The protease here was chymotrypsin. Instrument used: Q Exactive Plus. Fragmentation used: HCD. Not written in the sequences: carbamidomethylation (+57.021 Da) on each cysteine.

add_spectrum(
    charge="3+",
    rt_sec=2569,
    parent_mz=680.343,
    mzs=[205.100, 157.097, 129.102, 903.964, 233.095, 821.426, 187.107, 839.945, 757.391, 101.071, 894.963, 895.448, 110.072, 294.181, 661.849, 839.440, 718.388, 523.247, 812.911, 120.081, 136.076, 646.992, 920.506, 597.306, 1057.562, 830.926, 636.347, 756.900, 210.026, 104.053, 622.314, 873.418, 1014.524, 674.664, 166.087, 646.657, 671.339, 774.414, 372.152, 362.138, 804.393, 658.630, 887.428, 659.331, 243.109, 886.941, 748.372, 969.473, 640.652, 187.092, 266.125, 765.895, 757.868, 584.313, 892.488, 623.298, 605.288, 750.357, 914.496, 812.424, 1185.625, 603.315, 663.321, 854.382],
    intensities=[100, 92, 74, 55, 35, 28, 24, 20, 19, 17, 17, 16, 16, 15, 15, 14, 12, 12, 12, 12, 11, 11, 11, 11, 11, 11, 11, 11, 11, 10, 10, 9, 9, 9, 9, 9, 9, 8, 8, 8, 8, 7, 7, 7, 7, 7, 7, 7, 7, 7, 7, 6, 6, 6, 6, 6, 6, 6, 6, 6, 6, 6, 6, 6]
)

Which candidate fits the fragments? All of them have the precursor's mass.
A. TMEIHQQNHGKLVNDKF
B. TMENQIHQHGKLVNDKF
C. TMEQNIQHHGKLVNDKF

Option B: TMENQIHQHGKLVNDKF.

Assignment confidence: 99%
Assignments: Q immonium = 101.07, M immonium = 104.05, H immonium = 110.07, F immonium = 120.08, y1 = 166.09, a2 = 205.10, b2 = 233.10, int(NQ) = 243.11, int(HQ) = 266.13, y2 = 294.18, b3 = 362.14, int(ENQ) = 372.15, y4 = 523.25, y10-H2O++ = 584.31, y5-NH3 = 605.29, y5 = 622.31, y16+++ = 646.66, y16+++ 13C = 646.99, y11++ = 661.85, prec-NH3+++ = 674.66, y12++ = 718.39, b13-NH3++ = 750.36, y14-NH3++ = 830.93, y14++ = 839.44, y14++ 13C = 839.95, b7 = 854.38, b15++ = 873.42, y15-H2O++ = 894.96, y15-NH3++ = 895.45, y15++ = 903.96, y8 = 920.51, y16++ = 969.47, y9 = 1057.56, y10 = 1185.63